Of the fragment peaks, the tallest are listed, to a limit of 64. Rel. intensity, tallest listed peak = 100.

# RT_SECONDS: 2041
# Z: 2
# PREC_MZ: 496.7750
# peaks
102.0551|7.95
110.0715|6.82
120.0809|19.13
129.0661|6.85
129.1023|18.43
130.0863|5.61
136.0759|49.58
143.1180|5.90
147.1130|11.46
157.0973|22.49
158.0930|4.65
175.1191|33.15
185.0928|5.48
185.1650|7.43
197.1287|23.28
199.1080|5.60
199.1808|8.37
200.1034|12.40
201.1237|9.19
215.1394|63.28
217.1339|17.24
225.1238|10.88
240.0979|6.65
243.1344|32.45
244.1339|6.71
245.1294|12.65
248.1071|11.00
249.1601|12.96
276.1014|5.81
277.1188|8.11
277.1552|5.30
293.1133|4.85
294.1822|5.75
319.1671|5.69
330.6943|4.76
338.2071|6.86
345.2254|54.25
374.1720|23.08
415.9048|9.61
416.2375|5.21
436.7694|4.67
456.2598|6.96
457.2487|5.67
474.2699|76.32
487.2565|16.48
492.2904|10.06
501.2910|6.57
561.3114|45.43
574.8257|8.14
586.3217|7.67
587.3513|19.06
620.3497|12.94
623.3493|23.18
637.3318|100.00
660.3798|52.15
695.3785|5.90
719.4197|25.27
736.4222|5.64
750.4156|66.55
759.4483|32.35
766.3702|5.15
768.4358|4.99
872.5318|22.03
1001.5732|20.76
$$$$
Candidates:
1. ELLYEGLR	99%
Modifications: none
Molecular formula: C45H73N11O14
Calculated mass: 991.5338 Da
Mass error: +1.6 ppm
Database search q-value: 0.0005
From protein: Protein sidekick-2 (SDK2, Q58EX2)
Location: 1543-1550
Taxon: Homo sapiens
Precursor neutral mass: 991.535 Da
Residues the ladder does not order: E1-L2, G6-L7
Peak assignments: 175.1191 (y1); 345.2254 (y3); 474.2699 (y4); 637.3318 (y5); 319.1671 (y5²⁺); 750.4156 (y6); 243.1344 (b2); 158.0930 (y1-NH3); 456.2598 (y4-H2O); 225.1238 (b2-H2O); 338.2071 (b3-H2O); 102.0551 (a1); 215.1394 (a2); 249.1601 (internal LY-CO); 277.1552 (internal LY); 293.1133 (internal YE); 136.0759 (imm. Y)

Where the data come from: Taxon: Homo sapiens. Experimental condition: strain: HEK-293T; material: cells; genotype: Flag empty vector; treatment: anti-Flag immunoprecipitation; time: 48 h after transfection; extract: Flag M2-agarose pull-down, SDS-PAGE. Peptides were produced with trypsin as the protease. Peptides were fragmented with HCD and the spectra were recorded on Orbitrap Fusion Lumos.